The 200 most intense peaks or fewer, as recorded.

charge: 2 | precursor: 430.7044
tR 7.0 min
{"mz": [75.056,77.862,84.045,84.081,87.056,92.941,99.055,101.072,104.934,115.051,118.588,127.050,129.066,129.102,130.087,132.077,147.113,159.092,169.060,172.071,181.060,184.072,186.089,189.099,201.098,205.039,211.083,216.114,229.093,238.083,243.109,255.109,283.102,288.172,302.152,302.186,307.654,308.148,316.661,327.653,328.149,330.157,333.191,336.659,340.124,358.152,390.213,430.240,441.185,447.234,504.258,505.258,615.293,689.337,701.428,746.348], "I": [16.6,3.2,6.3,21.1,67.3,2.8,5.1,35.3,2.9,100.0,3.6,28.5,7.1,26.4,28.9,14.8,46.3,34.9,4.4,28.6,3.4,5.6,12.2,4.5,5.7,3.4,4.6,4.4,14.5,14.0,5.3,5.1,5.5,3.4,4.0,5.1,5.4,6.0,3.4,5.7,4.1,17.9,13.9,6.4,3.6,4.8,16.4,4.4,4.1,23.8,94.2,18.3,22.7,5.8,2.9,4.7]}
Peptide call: GGGGQGGGWK
Confidence: almost certain, 99%
Lower-ranked matches: nothing close
PTMs: none
Calculated mass: 859.3937 Da
Precursor error: +0.7 ppm
Neutral mass: 859.394 Da
Residues the ladder does not order: none
Assigned peaks: 84.045 [imm Q-NH3]; 84.081 [imm K-NH3]; 87.056 [a2]; 101.072 [imm Q]; 115.051 [b2]; 129.102 [y1-H2O]; 130.087 [y1-NH3]; 147.113 [y1]; 159.092 [imm W]; 172.071 [b3]; 186.089 [int. GQ]; 201.098 [a4]; 211.083 [b4-H2O]; 229.093 [b4]; 243.109 [int. GGQ]; 308.148 [y6-NH3^2+]; 316.661 [y6^2+]; 333.191 [y2]; 336.659 [y7-NH3^2+]; 340.124 [b5-NH3]; 358.152 [int. GGGW]; 390.213 [y3]; 447.234 [y4]; 504.258 [y5]; 505.258 [y5 isotope]; 615.293 [y6-NH3]; 689.337 [y7]

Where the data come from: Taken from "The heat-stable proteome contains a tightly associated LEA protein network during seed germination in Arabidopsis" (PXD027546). The biological material was derived from Arabidopsis thaliana. The study follows Arabidopsis seed germination over 72 hours, from dry seed through 24, 36, 48, 60 and 72 hours after imbibition. It focuses on the heat-stable proteome, including late embryogenesis abundant proteins, alongside primary metabolites. Three biological replicates per time point were used for proteomics. Experimental condition: strain: Col-0; genotype: wild type; extract: heat-stable protein fraction. Enzyme used for proteolysis: trypsin. Mass spectrometer Q Exactive HF, fragmentation HCD.